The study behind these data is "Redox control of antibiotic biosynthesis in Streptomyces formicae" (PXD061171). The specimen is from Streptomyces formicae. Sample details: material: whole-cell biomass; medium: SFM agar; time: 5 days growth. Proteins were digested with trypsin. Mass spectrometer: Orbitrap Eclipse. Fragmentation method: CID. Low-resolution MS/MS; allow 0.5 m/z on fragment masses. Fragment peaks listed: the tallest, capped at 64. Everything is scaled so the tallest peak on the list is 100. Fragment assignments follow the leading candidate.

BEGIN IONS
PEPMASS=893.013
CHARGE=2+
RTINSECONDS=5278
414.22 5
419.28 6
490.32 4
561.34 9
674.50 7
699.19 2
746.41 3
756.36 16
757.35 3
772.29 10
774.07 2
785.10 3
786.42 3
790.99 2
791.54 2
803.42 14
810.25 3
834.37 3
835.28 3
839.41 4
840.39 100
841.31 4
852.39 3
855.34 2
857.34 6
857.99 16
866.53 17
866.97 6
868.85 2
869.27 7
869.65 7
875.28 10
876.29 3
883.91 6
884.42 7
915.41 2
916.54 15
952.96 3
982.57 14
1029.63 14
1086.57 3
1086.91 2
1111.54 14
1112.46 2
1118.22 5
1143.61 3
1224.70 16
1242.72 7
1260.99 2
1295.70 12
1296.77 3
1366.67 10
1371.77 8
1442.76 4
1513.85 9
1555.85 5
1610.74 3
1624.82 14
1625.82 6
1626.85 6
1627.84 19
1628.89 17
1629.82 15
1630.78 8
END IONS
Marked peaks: 414.22: y4, 419.28: b1, 490.32: b2, 561.34: b3, 674.50: b4, 756.36: y8, 757.35: y8 M+1, 786.42: b5-NH3, 803.42: b5, 852.39: y9-NH3, 916.54: b6, 982.57: y10, 1029.63: b7, 1086.57: b8, 1111.54: y11, 1112.46: y11 M+1, 1143.61: b9, 1224.70: y12, 1242.72: b10, 1295.70: y13, 1296.77: y13 M+1, 1366.67: y14, 1371.77: b11, 1442.76: b12, 1513.85: b13
Putative peptide: (tmtpro)-NAALELLGGVEAAPR
Estimated confidence: confident
Other contenders: -
Formula: C72[13C]7H134N20[15N]2O24 | Bonds covered: 13 of 14 | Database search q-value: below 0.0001 | Precursor neutral mass: 1784.011 Da | Order not shown by the fragments: P14-R15